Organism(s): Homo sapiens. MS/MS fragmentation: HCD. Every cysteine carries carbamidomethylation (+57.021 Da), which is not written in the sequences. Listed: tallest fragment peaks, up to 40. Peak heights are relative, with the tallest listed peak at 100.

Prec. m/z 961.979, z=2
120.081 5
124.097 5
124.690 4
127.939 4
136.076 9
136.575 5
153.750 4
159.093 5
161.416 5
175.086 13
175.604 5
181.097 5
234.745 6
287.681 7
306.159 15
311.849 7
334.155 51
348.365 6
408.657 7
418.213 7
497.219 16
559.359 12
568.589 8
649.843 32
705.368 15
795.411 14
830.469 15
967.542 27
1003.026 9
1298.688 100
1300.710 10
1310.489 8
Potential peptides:
  FWYQPSFHGVDLSALR 0.90
Mods: none | Chemical formula: C92H127N23O23
Ion assignments:
| m/z | ion |
|---|---|
| 559.359 | y5 |
| 830.469 | y8 |
| 967.542 | y9 |
| 1298.688 | y12 |
| 649.843 | y12++ |
| 795.411 | y14++ |
| 334.155 | b2 |
| 497.219 | b3 |
| 705.368 | y13-NH3++ |
| 306.159 | a2 |
| 120.081 | immonium F |
| 136.076 | immonium Y |
| 159.093 | immonium W |